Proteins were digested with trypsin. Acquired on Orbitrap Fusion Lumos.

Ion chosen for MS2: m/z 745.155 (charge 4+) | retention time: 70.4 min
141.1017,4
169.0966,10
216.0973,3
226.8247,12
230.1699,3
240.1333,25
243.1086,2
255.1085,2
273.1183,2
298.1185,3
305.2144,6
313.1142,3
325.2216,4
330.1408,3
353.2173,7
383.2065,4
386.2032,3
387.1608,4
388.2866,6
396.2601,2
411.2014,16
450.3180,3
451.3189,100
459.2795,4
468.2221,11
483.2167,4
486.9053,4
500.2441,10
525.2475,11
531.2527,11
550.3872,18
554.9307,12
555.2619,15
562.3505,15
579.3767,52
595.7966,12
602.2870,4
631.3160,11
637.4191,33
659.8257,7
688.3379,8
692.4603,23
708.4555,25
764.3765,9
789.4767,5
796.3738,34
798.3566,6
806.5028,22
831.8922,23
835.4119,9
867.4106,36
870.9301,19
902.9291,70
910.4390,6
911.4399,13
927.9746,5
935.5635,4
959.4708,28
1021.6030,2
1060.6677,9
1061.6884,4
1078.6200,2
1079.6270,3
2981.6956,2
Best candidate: [TMTpro]-GGGRPDM[Oxidation]AQAGGTDAAALPAALASVK[TMTpro], probability 0.99
Modifications: a TMTpro tag on the N-terminus, oxidation on M7 and a TMTpro tag on K26 | Chemical formula: C114[13C]14H215N33[15N]4O41S | Theoretical neutral mass: 2976.5948 Da | Matched intensity: 57% | Bond coverage: 13 of 25 | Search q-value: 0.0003 | Neutral mass: 2976.591 Da
What each peak is: internal PA-CO (141.1017), internal PA (169.0966), internal GGT (216.0973), internal PAA (240.1333), whole tag (305.2144), internal AALP (353.2173), y1 (451.3189), y2 (550.3872), b9++ (595.7966), b10++ (631.3160), y3 (637.4191), b11++ (659.8257), b12++ (688.3379), y4 (708.4555), b14++ (796.3738), b15++ (831.8922), b16++ (867.4106), b17++ (902.9291), b18++ (959.4708), y8 (1060.6677)